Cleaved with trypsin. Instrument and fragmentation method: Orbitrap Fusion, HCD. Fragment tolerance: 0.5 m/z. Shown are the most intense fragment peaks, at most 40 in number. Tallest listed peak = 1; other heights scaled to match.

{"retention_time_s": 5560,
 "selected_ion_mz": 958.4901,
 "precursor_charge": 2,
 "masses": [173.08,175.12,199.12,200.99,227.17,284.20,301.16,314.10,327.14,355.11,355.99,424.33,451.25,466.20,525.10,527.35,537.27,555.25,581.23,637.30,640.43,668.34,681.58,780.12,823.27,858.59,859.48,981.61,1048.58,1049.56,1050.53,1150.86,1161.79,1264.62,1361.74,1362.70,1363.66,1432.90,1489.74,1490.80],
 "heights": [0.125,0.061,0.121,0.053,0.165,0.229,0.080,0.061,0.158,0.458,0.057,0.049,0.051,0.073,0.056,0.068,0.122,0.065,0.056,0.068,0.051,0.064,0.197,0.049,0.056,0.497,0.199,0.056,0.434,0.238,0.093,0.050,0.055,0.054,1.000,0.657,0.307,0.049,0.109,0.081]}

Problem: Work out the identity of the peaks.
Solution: y1 +R at 175.12 | y3 +YI at 451.25 | y5 +SV at 637.30 | y8 +PQW at 1048.58 | y9 +L at 1161.79 | y9++ at 581.23 | y10 +C at 1264.62 | y11 +P at 1361.74 | y11++ at 681.58 | y12 +A at 1432.90 | y13 +G at 1489.74 | y15++ +PE at 858.59 | b2 +SL at 200.99 | b6 at 555.25 | b5-H2O at 466.20 | b6-H2O at 537.27 | a2 at 173.08 | a6 at 527.35 | y8 isotope at 1049.56 | y11 isotope at 1362.70 | y13 isotope at 1490.80

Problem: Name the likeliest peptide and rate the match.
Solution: SLPEGAPCLPQWSVYIR
Probability correct: 99%